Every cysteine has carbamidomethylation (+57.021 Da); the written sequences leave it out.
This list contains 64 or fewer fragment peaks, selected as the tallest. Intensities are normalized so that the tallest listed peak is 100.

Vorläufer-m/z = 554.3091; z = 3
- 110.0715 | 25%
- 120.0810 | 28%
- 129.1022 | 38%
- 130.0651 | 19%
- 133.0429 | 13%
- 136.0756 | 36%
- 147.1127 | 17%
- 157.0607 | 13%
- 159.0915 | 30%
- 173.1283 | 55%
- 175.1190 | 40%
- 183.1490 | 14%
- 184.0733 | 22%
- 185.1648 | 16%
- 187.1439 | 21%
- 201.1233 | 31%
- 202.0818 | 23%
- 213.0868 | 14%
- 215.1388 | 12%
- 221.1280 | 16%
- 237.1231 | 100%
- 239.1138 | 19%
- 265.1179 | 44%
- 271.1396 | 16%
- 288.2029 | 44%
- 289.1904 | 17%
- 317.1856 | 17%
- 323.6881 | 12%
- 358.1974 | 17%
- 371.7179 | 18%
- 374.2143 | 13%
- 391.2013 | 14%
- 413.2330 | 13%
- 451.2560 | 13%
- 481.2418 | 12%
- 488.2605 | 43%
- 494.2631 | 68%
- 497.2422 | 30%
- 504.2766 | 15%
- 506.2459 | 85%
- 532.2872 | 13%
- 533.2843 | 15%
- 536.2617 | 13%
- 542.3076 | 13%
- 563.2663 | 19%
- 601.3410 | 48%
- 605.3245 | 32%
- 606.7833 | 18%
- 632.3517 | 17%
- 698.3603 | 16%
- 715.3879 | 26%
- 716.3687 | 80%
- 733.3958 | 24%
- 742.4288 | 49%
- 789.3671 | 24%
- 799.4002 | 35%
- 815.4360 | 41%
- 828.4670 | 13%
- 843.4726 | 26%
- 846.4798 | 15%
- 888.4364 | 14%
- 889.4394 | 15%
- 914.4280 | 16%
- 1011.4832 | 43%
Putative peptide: APHVQVTIVDLNQAR
Posterior probability: 0.99
Mods: none | Formula: C72H121N23O22 | Mass error: -0.1 ppm | Share of listed intensity explained: 25% | Bonds covered: 9 of 14 | Source protein: UDP-glucose 6-dehydrogenase (A0A0F7SRR8) | Residues: 30-44 | Taxon: Phaffia rhodozyma | Precursor neutral mass: 1659.905 Da | Order not shown by the fragments: A1-Q5, Q13-A14
Peak assignments:
Imm-H 110.07
y1+ 175.12
b7-H2O++ 358.20
y3+ 374.21
y4+ 488.26
b5+ 533.28
y5+ 601.34
b6+ 632.35
y6-H2O+ 698.36
b7-H2O+ 715.39
y6+ 716.37
b7+ 733.40
y7+ 815.44
b8-H2O+ 828.47
b8+ 846.48

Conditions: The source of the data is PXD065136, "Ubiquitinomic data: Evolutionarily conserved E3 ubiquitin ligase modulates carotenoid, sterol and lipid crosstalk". Taxon: Phaffia rhodozyma. Sample conditions: strain: CBS 6938; material: cells; time: 12 h culture; extract: K-ε-GG ubiquitin remnant peptide enrichment. Cleavage enzyme: trypsin. Measured on Q Exactive HF-X (HCD).